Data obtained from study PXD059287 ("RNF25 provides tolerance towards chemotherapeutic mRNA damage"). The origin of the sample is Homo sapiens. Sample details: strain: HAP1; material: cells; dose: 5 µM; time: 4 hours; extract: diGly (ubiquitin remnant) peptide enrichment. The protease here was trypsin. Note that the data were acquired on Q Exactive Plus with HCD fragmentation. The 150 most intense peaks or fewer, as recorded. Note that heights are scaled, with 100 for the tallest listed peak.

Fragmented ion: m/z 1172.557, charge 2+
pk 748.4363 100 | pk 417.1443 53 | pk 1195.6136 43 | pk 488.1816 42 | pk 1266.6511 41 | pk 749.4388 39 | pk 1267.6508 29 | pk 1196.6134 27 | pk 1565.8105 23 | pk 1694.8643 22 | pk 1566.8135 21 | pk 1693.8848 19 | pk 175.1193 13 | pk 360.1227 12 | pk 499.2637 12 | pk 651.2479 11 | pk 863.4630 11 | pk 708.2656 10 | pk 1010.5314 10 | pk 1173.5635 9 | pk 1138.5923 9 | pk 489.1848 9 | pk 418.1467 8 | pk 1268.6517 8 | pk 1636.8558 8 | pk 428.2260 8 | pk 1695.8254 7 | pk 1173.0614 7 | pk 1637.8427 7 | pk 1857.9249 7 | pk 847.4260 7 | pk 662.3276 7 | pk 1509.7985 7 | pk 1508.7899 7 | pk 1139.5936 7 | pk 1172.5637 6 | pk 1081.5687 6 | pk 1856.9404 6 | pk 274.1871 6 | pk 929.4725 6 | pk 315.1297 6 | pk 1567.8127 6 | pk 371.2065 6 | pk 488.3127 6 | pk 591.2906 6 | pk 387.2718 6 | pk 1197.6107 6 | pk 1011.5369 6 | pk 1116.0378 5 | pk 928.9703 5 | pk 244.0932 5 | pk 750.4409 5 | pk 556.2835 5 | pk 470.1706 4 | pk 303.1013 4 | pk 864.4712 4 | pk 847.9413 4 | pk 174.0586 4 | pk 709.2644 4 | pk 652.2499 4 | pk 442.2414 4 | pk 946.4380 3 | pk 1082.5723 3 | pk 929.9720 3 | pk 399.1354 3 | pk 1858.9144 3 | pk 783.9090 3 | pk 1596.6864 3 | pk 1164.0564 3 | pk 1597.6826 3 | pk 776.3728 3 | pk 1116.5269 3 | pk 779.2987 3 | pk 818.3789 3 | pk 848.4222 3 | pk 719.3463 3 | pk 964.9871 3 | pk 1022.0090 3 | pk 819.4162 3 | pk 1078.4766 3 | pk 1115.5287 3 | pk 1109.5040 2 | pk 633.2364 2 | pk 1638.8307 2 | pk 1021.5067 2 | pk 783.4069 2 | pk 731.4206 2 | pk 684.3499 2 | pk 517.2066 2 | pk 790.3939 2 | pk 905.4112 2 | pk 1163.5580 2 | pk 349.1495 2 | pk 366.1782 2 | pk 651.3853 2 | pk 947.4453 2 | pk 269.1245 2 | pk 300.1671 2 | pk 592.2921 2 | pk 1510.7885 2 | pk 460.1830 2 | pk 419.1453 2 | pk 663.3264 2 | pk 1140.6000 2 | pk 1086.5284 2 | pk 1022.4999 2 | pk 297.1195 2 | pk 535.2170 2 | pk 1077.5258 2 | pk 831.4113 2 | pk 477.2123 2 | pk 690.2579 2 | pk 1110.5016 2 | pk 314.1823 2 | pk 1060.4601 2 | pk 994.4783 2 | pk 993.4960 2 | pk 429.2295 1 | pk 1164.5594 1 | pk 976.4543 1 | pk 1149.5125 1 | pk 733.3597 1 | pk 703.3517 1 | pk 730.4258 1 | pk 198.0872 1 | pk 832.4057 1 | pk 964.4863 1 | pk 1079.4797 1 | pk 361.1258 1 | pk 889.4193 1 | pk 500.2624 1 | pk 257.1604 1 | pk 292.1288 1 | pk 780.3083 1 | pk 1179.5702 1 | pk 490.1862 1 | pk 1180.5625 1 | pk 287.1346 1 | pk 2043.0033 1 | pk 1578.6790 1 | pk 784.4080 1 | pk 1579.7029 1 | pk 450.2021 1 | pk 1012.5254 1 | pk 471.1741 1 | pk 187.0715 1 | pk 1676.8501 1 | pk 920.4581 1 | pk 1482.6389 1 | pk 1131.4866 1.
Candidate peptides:
1. [Acetyl]-MEGGAYGAGK[GG]AGGAFDPYTLVR: very strong, 99%
Modified residues: acetylation on the N-terminus and a diglycine remnant of ubiquitin on K10 | Chemical formula: C103H154N28O33S | Calculated mass: 2343.0954 Da | Intensity explained: 79% | Backbone bonds with an ion: 20 of 21 | From protein: Synaptogyrin-1 (SYNGR1, O43759) | Protein positions: 1-22 | Species: Homo sapiens | Precursor neutral mass: 2343.099 Da | Order not fixed by the main ion series: Y18-T19
Peaks accounted for:
b1 174.0586
y1 175.1193
internal-EG 187.0715
internal-EGG 244.0932
y2-NH3 257.1604
y2 274.1871
internal-GAY 292.1288
internal-GK[GG] 300.1671
b2 303.1013
internal-K[GG]A 314.1823
internal-EGGA 315.1297
internal-GGAY 349.1495
b3 360.1227
b3+i 361.1258
internal-AGK[GG] 371.2065
y3 387.2718
b4-H2O 399.1354
b4 417.1443
b4+i 418.1467
internal-GAGK[GG] 428.2260
internal-GAGK[GG]+i 429.2295
internal-AGK[GG]A 442.2414
a5 460.1830
b5-H2O 470.1706
b5-H2O+i 471.1741
b5 488.1816
b5+i 489.1848
b5+2i 490.1862
b6-H2O 633.2364
b6 651.2479
y5 651.3853
b6+i 652.2499
b7-H2O 690.2579
b7 708.2656
b7+i 709.2644
y6-H2O 730.4258
y6 748.4363
y6+i 749.4388
y6+2i 750.4409
b8 779.2987
b8+i 780.3083
y14²⁺ 783.4069
y14²⁺+i 783.9090
y14²⁺+2i 784.4080
y7 863.4630
y7+i 864.4712
y17-NH3²⁺ 920.4581
y17²⁺ 928.9703
y17²⁺+i 929.4725
y17²⁺+2i 929.9720
y18²⁺ 964.4863
y18²⁺+i 964.9871
y8-NH3 993.4960
y8 1010.5314
y8+i 1011.5369
y20²⁺ 1021.5067
y20²⁺+i 1022.0090
b10-H2O 1060.4601
y21-NH3²⁺ 1077.5258
y9 1081.5687
y9+i 1082.5723
b11-H2O 1131.4866
y10 1138.5923
y10+i 1139.5936
y10+2i 1140.6000
prec-H2O²⁺ 1163.5580
prec-H2O²⁺+i 1164.0564
prec-H2O²⁺+2i 1164.5594
prec²⁺ 1172.5637
prec²⁺+i 1173.0614
prec²⁺+2i 1173.5635
y11 1195.6136
y11+i 1196.6134
y11+2i 1197.6107
y12 1266.6511
y12+i 1267.6508
y12+2i 1268.6517
y13 1508.7899
y13+i 1509.7985
y14 1565.8105
y14+i 1566.8135
y14+2i 1567.8127
b16-H2O 1578.6790
b16 1596.6864
b16+i 1597.6826
y15 1636.8558
y16-NH3 1676.8501
y17 1856.9404